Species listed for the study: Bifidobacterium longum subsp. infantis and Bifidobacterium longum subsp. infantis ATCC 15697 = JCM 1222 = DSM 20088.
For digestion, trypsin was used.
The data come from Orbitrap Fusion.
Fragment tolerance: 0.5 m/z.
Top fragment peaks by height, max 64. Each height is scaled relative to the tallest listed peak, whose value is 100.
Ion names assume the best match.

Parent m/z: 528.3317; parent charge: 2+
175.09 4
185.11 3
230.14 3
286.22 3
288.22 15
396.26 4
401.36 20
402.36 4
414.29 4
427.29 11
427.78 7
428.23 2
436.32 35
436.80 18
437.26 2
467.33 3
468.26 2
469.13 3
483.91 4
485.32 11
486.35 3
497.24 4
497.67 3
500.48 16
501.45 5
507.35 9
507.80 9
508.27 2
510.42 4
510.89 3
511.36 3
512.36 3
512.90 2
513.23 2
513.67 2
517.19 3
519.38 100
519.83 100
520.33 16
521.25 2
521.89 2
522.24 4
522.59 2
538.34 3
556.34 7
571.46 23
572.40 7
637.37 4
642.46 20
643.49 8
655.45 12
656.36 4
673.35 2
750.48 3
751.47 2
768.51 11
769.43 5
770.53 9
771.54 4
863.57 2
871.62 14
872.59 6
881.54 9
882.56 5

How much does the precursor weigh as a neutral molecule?
(m/z − 1.00728) × 2 = 1054.649 Da.

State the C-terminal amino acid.
Arginine (R).

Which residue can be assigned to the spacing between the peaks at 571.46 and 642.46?
Gap of 71.00 observed, consistent with residue mass 71.04 for alanine (A).

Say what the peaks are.
175.09 is y1 +R, 288.22 is y2 +L, 401.36 is y3 +L, 500.48 is y4 +V, 571.46 is y5 +A, 642.46 is y6 +A, 770.53 is y7 +Q, 871.62 is y8 +T, 436.32 is y8^2, 185.11 is b2 +LA, 286.22 is b3 +T, 414.29 is b4 +Q, 485.32 is b5 +A, 556.34 is b6 +A, 655.45 is b7 +V, 768.51 is b8 +L, 881.54 is b9 +L, 427.29 is y8-H2O^2, 396.26 is b4-H2O, 467.33 is b5-H2O, 538.34 is b6-H2O, 637.37 is b7-H2O, 750.48 is b8-H2O, 863.57 is b9-H2O, 519.38 is p-H2O^2, 402.36 is y3 M+1, 486.35 is b5 M+1, 501.45 is y4 M+1, 572.40 is y5 M+1, 643.49 is y6 M+1, 656.36 is b7 M+1, 769.43 is b8 M+1, 771.54 is y7 M+1, 872.59 is y8 M+1, 882.56 is b9 M+1

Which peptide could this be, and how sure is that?
LATQAAVLLR 0.99

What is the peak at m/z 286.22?
At m/z 286.22: b3, corresponding to the first 3 residues (LAT), charge 1+.

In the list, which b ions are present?
b2, b3, b4, b5, b6, b7, b8 and b9.